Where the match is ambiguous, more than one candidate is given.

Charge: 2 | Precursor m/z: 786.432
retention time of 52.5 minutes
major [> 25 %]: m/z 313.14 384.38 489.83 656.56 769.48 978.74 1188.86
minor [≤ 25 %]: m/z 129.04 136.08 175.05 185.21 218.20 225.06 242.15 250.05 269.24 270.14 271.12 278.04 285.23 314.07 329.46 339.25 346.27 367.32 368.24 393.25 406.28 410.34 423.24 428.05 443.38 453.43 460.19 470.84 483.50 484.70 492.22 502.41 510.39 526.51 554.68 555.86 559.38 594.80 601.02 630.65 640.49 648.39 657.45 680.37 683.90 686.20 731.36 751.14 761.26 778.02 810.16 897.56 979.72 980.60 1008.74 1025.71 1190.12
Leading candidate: LGVNYQQIPVNQAK
Probability: 0.99
Close rivals: none found
Modifications: none
Formula: C70H114N20O21
Intensity explained: 37%
Cleavages seen: 10 of 13
Observed mass: 1570.849 Da
Fragment assignments:
y2 218.20
y3 346.27
y4 460.19
y5 559.38
y6 656.56
y7 769.48
y8 897.56
y9 1025.71
y10 1188.86
b3 270.14
b4 384.38
y4-17 443.38
y9-17 1008.74
b4-17 367.32
a3 242.15
Imm-Y 136.08

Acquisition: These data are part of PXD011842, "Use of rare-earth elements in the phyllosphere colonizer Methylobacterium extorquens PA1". Sample species: Methylorubrum extorquens PA1. Recorded for this sample: strain: PA1; material: bacterial cells. The enzyme used for digestion was trypsin. MS instrument: Orbitrap Fusion | fragmentation: HCD. The fragment scans are low resolution (about ±0.5 m/z).